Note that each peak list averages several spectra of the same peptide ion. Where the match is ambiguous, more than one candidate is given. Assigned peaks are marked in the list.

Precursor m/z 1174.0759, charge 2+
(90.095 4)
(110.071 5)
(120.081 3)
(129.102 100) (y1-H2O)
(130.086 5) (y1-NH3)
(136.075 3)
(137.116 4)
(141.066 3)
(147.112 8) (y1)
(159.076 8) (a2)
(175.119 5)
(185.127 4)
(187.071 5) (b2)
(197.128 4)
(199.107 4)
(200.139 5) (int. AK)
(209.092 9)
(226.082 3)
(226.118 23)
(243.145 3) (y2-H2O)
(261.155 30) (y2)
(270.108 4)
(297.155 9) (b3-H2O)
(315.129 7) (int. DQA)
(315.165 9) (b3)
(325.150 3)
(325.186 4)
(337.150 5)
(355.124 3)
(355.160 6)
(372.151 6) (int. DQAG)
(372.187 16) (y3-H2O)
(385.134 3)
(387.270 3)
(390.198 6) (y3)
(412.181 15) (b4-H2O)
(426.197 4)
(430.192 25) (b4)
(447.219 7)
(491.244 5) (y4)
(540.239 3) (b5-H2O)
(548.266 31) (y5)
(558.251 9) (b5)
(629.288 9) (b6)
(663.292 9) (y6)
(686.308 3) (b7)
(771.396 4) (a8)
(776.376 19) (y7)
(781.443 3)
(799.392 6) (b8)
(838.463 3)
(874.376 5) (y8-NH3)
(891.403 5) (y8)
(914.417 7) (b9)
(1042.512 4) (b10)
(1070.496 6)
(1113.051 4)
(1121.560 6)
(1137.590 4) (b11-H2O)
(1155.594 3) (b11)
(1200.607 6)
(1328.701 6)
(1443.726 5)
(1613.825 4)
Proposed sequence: DAKDQAGIDKIM[Carbamidomethyl]IDLDGTENK
Estimated probability: 99%
Alternatives: nothing close
Elemental formula: C97H163N27O38S | Share of listed intensity explained: 70% | Bond coverage: 18 of 20 | Protein's organism: Escherichia coli

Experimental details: The sample was prepared from Escherichia coli. Fragmentation method: HCD.